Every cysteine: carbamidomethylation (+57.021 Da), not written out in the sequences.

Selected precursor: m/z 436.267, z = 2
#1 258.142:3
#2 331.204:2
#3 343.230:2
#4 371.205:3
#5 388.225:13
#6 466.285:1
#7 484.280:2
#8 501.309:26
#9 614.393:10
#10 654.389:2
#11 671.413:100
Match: SLGLIGGVR (99%)
Mods: none | Theoretical neutral mass: 870.5287 Da | Matched intensity: 96% | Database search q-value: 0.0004 | Source protein: choline-phosphate cytidylyltransferase (PDIGIT_LOCUS11350, A0A9W4XNP4) | Position in protein: 553-561 | Organism: Periconia digitata | Measured neutral mass: 870.519 Da | Order taken from the database: S1-L2, G7-R9
Interpreted peaks: y3 at 331.204; y4 at 388.225; y5 at 501.309; y6 at 614.393; y7 at 671.413; b3 at 258.142; y5-NH3 at 484.280; y7-NH3 at 654.389

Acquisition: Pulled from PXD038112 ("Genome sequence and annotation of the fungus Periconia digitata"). Taxon: Periconia digitata. Sample details: strain: Y3 (CNCM I-4278); material: mycelium. enzyme=trypsin. Acquired on timsTOF Pro.